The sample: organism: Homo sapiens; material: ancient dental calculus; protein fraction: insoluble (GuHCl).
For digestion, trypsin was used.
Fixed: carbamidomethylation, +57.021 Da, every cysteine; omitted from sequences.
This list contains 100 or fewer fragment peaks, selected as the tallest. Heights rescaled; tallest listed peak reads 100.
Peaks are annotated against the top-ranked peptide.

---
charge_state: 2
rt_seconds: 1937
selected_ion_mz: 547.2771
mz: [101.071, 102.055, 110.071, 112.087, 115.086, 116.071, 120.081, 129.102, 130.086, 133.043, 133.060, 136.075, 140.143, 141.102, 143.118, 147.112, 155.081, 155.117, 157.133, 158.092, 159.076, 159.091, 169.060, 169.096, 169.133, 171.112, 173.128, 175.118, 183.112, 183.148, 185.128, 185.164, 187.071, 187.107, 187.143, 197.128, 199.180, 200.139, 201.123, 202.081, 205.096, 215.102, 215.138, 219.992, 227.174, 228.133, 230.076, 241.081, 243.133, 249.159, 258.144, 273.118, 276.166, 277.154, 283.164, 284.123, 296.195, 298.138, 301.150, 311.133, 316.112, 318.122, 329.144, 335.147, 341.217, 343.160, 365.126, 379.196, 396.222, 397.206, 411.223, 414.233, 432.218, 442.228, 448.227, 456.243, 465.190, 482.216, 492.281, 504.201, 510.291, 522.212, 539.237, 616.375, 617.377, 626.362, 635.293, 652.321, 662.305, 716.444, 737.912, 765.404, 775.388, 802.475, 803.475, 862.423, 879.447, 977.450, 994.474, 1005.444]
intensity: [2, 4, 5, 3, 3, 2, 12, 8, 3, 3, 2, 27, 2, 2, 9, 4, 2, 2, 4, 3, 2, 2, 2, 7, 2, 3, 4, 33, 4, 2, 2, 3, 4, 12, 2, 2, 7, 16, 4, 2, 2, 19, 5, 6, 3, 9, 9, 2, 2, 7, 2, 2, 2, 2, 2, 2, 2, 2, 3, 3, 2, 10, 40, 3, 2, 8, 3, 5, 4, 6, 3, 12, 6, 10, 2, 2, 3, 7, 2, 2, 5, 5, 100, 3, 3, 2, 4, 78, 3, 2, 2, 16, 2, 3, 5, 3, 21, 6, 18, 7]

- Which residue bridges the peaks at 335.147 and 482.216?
  For a gap of 147.069, the match is phenylalanine (F), with residue mass 147.068.

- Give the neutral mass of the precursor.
  Using (m/z − 1.00728) × 2, the mass is 1092.540 Da.

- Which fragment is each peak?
  Imm-R-NH3 112.087, Imm-F 120.081, Imm-C(cam) 133.043, IG-CO internal 143.118, y1-NH3 158.092, IG internal 171.112, y1 175.118, a2 187.107, LI-CO internal 199.180, NL-CO internal 200.139, DN-CO internal 202.081, GF internal 205.096, b2 215.102, LI internal 227.174, NL internal 228.133, DN internal 230.076, a3 301.150, b3-H2O 311.133, y2-NH3 318.122, b3 329.144, y2 335.147, NLI internal 341.217, DNL internal 343.160, GFC internal 365.126, a4 414.233, b4 442.228, DNLI internal 456.243, y3-NH3 465.190, y3 482.216, y4-NH3 522.212, y4 539.237, y5-NH3 635.293, y5 652.321, y6 765.404, y7-NH3 862.423, y7 879.447, y8-NH3 977.450, y8 994.474

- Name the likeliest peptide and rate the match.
  1) VDNLIGFCR (very high, 99%)

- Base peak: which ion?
  Assignment for m/z 539.237: y4, i.e. the last 4 residues (GFCR), charge 1+.

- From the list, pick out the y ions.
  y1, y2, y3, y4, y5, y6, y7 and y8.